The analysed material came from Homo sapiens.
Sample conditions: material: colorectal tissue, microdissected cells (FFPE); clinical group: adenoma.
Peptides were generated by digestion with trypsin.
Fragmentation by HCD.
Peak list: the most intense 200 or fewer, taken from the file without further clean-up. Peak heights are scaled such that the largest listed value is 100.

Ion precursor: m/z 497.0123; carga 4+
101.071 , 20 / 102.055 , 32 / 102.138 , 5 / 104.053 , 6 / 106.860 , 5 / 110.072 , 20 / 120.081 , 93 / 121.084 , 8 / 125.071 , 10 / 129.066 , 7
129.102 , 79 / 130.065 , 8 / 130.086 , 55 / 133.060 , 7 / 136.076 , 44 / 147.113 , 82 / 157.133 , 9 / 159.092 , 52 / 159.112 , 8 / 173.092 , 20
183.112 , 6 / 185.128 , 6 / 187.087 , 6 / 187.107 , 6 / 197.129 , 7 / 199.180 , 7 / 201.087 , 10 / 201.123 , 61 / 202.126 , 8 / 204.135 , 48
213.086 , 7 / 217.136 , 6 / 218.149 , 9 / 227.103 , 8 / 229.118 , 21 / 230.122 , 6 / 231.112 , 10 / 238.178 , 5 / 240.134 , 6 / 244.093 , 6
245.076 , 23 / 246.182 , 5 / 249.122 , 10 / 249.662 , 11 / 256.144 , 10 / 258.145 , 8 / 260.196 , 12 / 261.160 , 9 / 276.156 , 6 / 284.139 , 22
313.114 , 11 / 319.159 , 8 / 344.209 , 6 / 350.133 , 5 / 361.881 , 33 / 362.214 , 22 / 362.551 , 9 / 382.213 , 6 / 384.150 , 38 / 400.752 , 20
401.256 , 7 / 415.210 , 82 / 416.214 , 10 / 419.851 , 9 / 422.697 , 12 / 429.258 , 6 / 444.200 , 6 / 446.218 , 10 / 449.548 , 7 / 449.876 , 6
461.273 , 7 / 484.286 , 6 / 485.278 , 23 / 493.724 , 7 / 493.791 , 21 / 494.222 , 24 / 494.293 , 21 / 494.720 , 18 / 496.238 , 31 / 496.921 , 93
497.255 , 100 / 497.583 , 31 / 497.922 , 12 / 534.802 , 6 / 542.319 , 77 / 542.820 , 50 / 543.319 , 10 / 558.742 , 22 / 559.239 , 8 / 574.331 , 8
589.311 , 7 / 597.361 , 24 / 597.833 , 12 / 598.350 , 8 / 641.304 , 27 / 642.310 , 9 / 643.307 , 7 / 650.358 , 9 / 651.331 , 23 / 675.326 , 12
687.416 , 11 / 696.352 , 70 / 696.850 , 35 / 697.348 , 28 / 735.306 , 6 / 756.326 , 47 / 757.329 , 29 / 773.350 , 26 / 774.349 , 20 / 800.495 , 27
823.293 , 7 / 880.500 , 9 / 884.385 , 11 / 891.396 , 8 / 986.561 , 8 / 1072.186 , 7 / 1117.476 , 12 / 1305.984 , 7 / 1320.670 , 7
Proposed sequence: EFRPEDQPWLLRVN[Deamidated]GK - 99%
Formula: C90H137N25O26 | Calculated mass: 1984.0167 Da | Error: +1.7 ppm | Explained intensity: 49% | Backbone bonds with an ion: 8 of 15 | Source protein: General transcription factor IIF subunit 1 (GTF2F1, P35269) | Location: 90-105 | Order taken from the database: E1-Q7, R12-V13
Peaks accounted for: 101.071: immonium Q | 102.055: a1 | 120.081: immonium F | 121.084: immonium F isotope | 129.102: y1-H2O | 130.086: y1-NH3 | 147.113: y1 | 159.092: immonium W | 187.107: y2-NH3 | 204.135: y2 | 227.103: internal PE | 244.093: internal DQ | 245.076: internal ED | 249.122: a2 | 256.144: internal PW-CO | 284.139: internal PW | 319.159: y3 | 344.209: y6(2+) | 361.881: y9(3+) | 362.214: y9(3+) isotope | 362.551: y9(3+) 2nd isotope | 400.752: y7(2+) | 401.256: y7(2+) isotope | 415.210: b3-H2O | 416.214: b3-H2O isotope | 484.286: internal LRVN[Deamidated] | 485.278: y8-NH3(2+) | 493.791: y8(2+) | 494.293: y8(2+) isotope | 542.319: y9(2+) | 542.820: y9(2+) isotope | 543.319: y9(2+) 2nd isotope | 574.331: y5 | 597.833: y10-NH3(2+) | 641.304: b5-H2O | 642.310: b5-H2O isotope | 643.307: b5-H2O 2nd isotope | 687.416: y6 | 756.326: b6-H2O | 757.329: b6-H2O isotope | 800.495: y7 | 884.385: b7-H2O | 986.561: y8